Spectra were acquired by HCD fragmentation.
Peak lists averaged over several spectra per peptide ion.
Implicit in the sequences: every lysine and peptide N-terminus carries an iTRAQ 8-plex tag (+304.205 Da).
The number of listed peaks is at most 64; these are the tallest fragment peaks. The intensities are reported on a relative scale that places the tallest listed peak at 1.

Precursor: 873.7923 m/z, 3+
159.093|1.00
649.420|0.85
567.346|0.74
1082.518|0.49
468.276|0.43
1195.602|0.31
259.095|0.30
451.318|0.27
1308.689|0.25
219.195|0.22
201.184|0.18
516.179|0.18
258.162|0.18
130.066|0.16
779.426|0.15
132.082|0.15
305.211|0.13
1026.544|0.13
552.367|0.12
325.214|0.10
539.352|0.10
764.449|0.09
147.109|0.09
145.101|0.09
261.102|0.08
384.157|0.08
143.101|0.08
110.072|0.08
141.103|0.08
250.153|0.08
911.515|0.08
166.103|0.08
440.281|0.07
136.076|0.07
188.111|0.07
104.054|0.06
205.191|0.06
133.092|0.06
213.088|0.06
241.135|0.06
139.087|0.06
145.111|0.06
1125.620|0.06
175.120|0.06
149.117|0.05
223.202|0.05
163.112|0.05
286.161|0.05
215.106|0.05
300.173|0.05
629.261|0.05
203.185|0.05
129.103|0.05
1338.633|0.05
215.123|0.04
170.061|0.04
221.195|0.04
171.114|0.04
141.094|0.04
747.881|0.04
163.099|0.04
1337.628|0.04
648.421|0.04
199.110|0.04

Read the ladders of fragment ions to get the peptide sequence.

A neutral mass of 2618.355 Da follows from the precursor at m/z 873.7923 with charge 3+.

y fragments, read from the C-terminus, starting with one water and one proton (19.018):
y1 451.318: +432.300 = K(+304.21)
y2 552.367: +101.049 = T
y3 649.420: +97.053 = P
y4 764.449: +115.029 = D
y5 911.515: +147.066 = F
y6 1026.544: +115.029 = D
y7 1125.620: +99.076 = V
Delta mass, final y ion to intact peptide (MH+): 1493.74 = residues left unassigned

For the b series, read from the N-terminus and start from a proton (1.007):
b1 468.276: +467.269 = Y with the terminal +304.21
b2 567.346: +99.070 = V
b4 779.426: +212.080 = tentatively D + P, order unknown
b 1082.518: +303.092 = residues left unassigned
b 1195.602: +113.084 = L/I
b 1308.689: +113.087 = L/I

Joining the ladders at b 1308.689 and y 1125.620: 186.06 = W

Result: YV{212.080}{303.092}LLWVDFDPTK, incomplete where a mass is shown. Read L as L or I.

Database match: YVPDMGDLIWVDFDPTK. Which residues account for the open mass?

PD weighs 212.080, for the gap of 212.080.
MGD weighs 303.089, for the gap of 303.092.
Total: 2618.355 Da calculated, 2618.355 Da from the precursor.

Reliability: confident, 99%
Annotation: y1 = 451.318 | y2 = 552.367 | y3 = 649.420 | y3²⁺ = 325.214 | y4 = 764.449 | y5 = 911.515 | y6 = 1026.544 | y7 = 1125.620 | b1 = 468.276 | b2 = 567.346 | b4 = 779.426 | b7 = 1082.518 | b8 = 1195.602 | b9 = 1308.689 | a1 = 440.281 | a2 = 539.352 | internal PT-CO = 171.114 | internal PT = 199.110 | internal PD = 213.088 | internal VD = 215.106 | internal WV-CO = 258.162 | internal WV = 286.161 | internal IW = 300.173 | internal PDMGD = 516.179 | internal PDMGDL = 629.261 | Imm-M = 104.054 | Imm-Y = 136.076 | Imm-W = 159.093 | whole tag = 305.211